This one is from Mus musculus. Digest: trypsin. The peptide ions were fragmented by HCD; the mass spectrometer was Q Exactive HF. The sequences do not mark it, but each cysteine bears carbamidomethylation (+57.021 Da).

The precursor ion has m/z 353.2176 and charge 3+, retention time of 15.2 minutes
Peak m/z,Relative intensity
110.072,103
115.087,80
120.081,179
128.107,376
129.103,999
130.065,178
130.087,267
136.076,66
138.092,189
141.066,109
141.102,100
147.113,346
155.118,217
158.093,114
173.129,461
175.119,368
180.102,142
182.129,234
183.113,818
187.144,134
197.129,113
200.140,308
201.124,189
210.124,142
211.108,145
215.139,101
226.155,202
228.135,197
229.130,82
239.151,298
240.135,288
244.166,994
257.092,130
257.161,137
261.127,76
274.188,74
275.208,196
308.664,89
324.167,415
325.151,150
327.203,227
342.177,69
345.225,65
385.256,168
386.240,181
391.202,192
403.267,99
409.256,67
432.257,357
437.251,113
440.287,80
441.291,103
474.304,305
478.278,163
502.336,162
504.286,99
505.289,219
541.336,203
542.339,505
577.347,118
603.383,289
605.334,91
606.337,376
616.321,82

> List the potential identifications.
QVNITVQKK
ID confidence: almost certain

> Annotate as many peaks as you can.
{"y1": 147.11, "y2": 275.21, "y3": 403.27, "y4": 502.34, "y5": 603.38, "b2": 228.14, "b3": 342.18, "y1-H2O": 129.10, "y1-NH3": 130.09, "y3-H2O": 385.26, "y3-NH3": 386.24, "b2-H2O": 210.12, "b2-NH3": 211.11, "b3-H2O": 324.17, "b3-NH3": 325.15, "b4-H2O": 437.25, "a2": 200.14, "int VNI": 327.20}

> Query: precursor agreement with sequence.
The computed m/z is 353.2170; the error is therefore +1.7 ppm.